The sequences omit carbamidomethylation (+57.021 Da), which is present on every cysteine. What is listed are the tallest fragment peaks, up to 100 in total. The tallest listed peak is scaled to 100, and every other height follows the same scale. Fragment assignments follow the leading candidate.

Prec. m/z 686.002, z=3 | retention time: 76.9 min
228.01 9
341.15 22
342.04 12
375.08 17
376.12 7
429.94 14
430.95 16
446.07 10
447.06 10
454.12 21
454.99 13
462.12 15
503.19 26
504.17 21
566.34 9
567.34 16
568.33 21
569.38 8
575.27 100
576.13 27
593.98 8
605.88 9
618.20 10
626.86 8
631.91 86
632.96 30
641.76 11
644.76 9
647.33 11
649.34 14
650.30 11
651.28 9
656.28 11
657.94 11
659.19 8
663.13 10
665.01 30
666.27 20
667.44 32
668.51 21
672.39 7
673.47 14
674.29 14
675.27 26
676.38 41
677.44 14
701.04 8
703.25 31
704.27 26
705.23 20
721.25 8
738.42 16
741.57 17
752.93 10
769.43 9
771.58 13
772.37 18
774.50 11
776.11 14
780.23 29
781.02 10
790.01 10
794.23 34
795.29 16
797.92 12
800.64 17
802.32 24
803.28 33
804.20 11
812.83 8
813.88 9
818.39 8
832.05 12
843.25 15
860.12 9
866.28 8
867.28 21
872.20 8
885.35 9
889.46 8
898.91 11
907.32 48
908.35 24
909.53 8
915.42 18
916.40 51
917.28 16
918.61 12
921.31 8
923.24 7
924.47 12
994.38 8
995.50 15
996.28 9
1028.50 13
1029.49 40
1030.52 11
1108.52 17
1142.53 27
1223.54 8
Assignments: 375.08 = y3+ +NNK | 462.12 = y4+ +S | 774.50 = y7+ +QAI | 921.31 = y8+ +M[Oxidation] | 631.91 = y11++ +LPM | 769.43 = y13++ +QF | 647.33 = b5+ | 794.23 = b6+ +F | 568.33 = b9++ +LPM | 641.76 = b10++ +M[Oxidation] | 741.57 = b12++ +QA | 797.92 = b13++ +I | 575.27 = y5+ or y10++ | 907.32 = b7+ or y15++ | 795.29 = b6+ M+1
Top candidate: IEFEQFLPMM[Oxidation]QAISNNK, probability 85% / IEFEQFLPM[Oxidation]MQAISNNK, probability 10%
Molecular formula: C91H142N22O28S2; Calculated mass: 2054.9805 Da; Residues whose order the peaks leave open: I1-E4, L7-M9, Q11-A12, N15-K17

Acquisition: Proteolysis: trypsin. Fragmentation was carried out by CID. Fragment m/z values are accurate only to about 0.5.